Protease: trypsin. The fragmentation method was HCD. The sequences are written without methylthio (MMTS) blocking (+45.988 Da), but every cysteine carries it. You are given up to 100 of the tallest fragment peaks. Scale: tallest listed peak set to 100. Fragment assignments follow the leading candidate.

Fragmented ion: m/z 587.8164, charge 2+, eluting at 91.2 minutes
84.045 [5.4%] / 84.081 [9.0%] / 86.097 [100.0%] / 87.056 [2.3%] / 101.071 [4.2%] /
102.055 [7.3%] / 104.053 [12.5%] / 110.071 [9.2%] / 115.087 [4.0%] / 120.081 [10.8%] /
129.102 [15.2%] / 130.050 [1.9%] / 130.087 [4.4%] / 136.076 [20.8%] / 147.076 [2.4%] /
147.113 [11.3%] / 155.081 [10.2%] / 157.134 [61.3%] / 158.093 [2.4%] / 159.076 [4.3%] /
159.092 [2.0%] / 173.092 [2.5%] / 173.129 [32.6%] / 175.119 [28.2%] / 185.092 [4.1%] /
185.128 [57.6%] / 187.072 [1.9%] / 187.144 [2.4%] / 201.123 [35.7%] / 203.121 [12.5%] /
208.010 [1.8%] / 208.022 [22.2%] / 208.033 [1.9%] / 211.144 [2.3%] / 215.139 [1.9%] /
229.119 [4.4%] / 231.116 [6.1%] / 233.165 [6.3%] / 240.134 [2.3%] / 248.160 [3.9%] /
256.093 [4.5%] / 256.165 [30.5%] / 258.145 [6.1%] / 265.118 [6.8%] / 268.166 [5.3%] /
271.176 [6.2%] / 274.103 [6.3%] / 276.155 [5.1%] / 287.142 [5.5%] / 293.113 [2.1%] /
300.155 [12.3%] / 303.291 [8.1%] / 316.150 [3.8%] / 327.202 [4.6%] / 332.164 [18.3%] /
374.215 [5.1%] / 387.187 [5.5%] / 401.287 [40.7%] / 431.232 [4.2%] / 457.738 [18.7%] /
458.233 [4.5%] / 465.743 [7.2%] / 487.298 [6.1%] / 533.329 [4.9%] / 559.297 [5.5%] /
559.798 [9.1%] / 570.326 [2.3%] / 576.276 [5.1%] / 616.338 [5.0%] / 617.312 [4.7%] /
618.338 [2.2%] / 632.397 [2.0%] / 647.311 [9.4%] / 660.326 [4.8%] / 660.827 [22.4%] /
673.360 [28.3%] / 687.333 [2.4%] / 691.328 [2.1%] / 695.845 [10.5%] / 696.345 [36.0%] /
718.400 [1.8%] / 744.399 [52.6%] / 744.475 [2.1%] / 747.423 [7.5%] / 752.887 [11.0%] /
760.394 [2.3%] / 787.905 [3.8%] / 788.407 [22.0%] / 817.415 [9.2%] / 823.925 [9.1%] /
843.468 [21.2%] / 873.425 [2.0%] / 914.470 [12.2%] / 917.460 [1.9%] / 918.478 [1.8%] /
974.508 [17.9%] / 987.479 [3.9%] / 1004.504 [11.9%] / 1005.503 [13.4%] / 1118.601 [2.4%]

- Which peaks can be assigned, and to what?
  m/z 175.12: y1
m/z 374.22: y4
m/z 487.30: y5
m/z 616.34: y6
m/z 673.36: y7
m/z 744.40: y8
m/z 843.47: y9
m/z 974.51: y10
m/z 201.12: b2
m/z 332.16: b3
m/z 431.23: b4
m/z 158.09: y1-NH3
m/z 173.13: a2
m/z 300.16: internal GEL
m/z 84.05: imm. E-H2O
m/z 86.10: imm. L/I
m/z 102.06: imm. E
m/z 104.05: imm. M

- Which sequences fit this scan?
  1) SIMVAGELGAAR - 0.99

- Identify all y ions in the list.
  y1, y4, y5, y6, y7, y8, y9 and y10.

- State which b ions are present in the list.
  b2, b3 and b4.

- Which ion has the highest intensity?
  m/z 86.097 is assigned as imm. L/I, that is, the immonium ion of leucine or isoleucine.

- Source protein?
  Host cell factor 1 (Hcfc1, Q61191), residues 1249 to 1260.